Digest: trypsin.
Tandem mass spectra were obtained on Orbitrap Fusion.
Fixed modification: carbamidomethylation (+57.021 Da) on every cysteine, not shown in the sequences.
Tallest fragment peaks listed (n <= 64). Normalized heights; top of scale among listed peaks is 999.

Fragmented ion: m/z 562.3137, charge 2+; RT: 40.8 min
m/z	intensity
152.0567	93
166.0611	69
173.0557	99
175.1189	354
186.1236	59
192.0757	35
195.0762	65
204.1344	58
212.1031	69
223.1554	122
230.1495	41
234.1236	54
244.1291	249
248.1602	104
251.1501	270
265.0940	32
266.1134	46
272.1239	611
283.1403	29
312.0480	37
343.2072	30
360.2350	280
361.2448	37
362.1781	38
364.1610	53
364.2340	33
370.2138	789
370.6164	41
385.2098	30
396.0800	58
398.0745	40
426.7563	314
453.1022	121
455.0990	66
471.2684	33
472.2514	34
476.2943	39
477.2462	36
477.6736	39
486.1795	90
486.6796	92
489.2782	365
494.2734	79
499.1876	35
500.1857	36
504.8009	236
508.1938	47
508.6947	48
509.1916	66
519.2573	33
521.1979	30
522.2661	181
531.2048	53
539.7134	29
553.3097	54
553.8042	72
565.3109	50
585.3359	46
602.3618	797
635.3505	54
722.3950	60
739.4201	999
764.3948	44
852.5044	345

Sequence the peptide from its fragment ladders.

With a charge of 2+, the precursor at m/z 562.3137 amounts to 1122.613 Da as a neutral molecule.

For the y series, read from the C-terminus and start from water plus a proton (19.018):
y1 175.1189: +156.1011 = R
y3 360.2350: +185.1161 = maybe G + K; order not shown
y4 489.2782: +129.0432 = E
y5 602.3618: +113.0836 = L/I
y6 739.4201: +137.0583 = H
y7 852.5044: +113.0843 = L/I
Whole peptide (MH+) minus the last y ion: 271.12 = maybe D + R; order not shown

b ladder, read from the N-terminal end, beginning with a proton (1.007):
b2 173.0557: +172.0484 = maybe D + G; order not shown
b3 272.1239: +99.0682 = V
b4 385.2098: +113.0859 = L/I
b5 522.2661: +137.0563 = H
b6 635.3505: +113.0844 = L/I
b7 764.3948: +129.0443 = E
Remainder from the last b ion to MH+ minus water: 341.21 = a gap, not read here

Sequence with mass gaps: <gap 172.0484>VLHLE<gap 185.1161>R. Read L as L or I.

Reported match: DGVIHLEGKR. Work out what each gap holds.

172.0484 = DG (calculated 172.048)
185.1161 = GK (calculated 185.116)
Total: 1122.615 Da calculated, 1122.613 Da from the precursor.

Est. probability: 0.99
Peak annotations: 739.42: y6, 602.36: y5, 370.21: y6++, 272.12: b3, 489.28: y4, 175.12: y1, 852.50: y7, 426.76: y7++, 360.24: y3, 251.15: internal IH, 244.13: a3, 504.80: y9++, 522.27: b5, 223.16: internal IH-CO, 173.06: b2, 494.27: a5, 553.80: parent-NH3++, 722.40: y6-NH3, 186.12: internal GK, 553.31: parent-H2O++, 635.35: b6, 585.34: y5-NH3, 764.39: b7, 476.29: y8++, 472.25: y4-NH3, 364.23: internal IHL, 471.27: y4-H2O, 343.21: y3-NH3, 385.21: b4